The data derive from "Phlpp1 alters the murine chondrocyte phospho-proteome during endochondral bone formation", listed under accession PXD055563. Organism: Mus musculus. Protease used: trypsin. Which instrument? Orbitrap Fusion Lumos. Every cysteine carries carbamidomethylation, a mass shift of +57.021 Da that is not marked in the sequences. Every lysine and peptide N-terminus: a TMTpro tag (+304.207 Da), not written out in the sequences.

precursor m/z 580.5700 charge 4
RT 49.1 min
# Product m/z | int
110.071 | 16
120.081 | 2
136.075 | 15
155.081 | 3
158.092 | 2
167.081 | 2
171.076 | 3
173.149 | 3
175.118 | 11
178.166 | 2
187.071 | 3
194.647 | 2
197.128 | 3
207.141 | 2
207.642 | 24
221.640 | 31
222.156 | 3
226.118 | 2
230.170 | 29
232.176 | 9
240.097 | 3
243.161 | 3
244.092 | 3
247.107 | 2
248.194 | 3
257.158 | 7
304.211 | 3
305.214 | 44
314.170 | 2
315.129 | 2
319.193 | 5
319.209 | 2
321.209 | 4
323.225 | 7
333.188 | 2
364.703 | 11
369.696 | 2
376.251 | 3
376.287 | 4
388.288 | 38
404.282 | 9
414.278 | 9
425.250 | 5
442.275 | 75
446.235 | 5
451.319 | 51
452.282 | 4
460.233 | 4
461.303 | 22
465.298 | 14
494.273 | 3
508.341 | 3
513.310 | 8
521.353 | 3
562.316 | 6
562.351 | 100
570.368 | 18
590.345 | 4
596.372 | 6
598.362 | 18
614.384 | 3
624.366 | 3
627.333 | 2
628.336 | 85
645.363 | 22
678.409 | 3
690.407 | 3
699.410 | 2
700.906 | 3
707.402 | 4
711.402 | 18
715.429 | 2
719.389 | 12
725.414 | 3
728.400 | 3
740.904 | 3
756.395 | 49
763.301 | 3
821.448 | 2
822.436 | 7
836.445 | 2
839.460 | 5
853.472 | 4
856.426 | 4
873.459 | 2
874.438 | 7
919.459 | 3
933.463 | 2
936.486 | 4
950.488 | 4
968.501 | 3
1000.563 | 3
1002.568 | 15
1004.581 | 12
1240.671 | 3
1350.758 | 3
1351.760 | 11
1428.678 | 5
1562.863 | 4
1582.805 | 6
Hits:
1. HADQYKEQMEK, 99%
Modified residues: only the fixed ones
Mass error: -0.1 ppm
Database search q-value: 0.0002
From protein: Myosin-10 (Myh10, Q61879)
Location: 1864-1874
Observed mass: 2318.251 Da
Identified fragments: 451.32: y1+ +K, 711.40: y3+ +ME, 839.46: y4+ +Q, 968.50: y5+ +E, 700.91: y6++ +K, 442.28: b1+ +H, 221.64: b1++, 513.31: b2+ +A, 257.16: b2++, 628.34: b3+ +D, 756.40: b4+ +Q, 919.46: b5+ +Y, 460.23: b5++, 1351.76: b6+ +K, 740.90: b7++ +E, 494.27: b7+++, 562.35: y2-H2O+, 821.45: y4-H2O+, 822.44: y4-NH3+, 950.49: y5-H2O+, 369.70: b4-H2O++, 414.28: a1+, 728.40: a4+, 187.07: int AD, 244.09: int DQ, 315.13: int ADQ, 596.37: int YK, 690.41: int KEQ, 707.40: int YKE-H2O, 725.41: int YKE, 853.47: int QYKE, 110.07: imm(H), 136.08: imm(Y), 305.21: tag ion